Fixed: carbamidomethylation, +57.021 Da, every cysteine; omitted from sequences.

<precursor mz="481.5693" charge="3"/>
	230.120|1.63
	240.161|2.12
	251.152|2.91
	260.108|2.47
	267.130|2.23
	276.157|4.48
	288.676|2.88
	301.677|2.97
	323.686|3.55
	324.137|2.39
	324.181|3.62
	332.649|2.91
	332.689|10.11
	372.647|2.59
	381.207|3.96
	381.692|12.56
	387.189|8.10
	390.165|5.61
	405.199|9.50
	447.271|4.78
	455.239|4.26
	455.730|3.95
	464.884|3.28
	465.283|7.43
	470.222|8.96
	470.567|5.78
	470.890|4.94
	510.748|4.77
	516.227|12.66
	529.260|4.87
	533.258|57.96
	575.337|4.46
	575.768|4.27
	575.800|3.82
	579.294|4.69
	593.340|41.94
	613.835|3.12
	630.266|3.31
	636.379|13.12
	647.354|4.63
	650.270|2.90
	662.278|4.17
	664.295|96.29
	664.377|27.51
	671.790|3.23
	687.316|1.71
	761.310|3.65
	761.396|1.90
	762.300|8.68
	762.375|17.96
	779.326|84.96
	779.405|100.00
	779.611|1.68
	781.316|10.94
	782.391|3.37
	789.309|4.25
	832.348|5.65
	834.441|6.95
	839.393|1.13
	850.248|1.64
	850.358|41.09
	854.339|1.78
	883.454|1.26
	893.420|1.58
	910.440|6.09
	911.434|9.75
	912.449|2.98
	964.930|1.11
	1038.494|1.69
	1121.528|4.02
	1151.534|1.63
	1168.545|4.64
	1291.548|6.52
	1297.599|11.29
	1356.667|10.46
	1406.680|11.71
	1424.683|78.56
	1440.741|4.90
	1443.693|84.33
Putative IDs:
1. LHK[hydroxyisobutyryl]QADMQEEK (0.90)
Modifications: hydroxyisobutyrylation on K3
Precursor error: -0.7 ppm
Share of listed intensity explained: 66%
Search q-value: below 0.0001
Source protein: Puromycin-sensitive aminopeptidase (Npepps, Q11011)
Protein positions: 767-777
Order not fixed by the main ion series: L1-H2, E10-K11
Matched peaks:
y2	276.157
y3	405.199
y4	533.258
y4(2+)	267.130
y5	664.295
y5(2+)	332.649
y6	779.326
y6(2+)	390.165
y7	850.358
b2	251.152
b3	465.283
b4	593.340
b5	664.377
b5(2+)	332.689
b6	779.405
b7	910.440
b7(2+)	455.730
b8	1038.494
y3-H2O	387.189
y4-NH3	516.227
y5-NH3(2+)	324.137
y6-H2O	761.310
y6-NH3	762.300
y7-H2O	832.348
b3-H2O	447.271
b4-H2O	575.337
b5-NH3	647.354
b5-H2O(2+)	323.686
b5-NH3(2+)	324.181
b6-H2O	761.396
b6-NH3	762.375
b6-H2O(2+)	381.207
b6-NH3(2+)	381.692
b7-NH3	893.420
b8-H2O(2+)	510.748
b9-NH3(2+)	575.768
a5	636.379
MQ internal	260.108
K[hydroxyisobutyryl]QAD internal	529.260

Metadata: Sample source (organism): Mus musculus. Sample details: material: kidney. Digestion enzyme: trypsin. The spectra were recorded on timsTOF Pro. These are deconvoluted peaks, so an ion of higher charge, the precursor included, can appear at its 1+ m/z.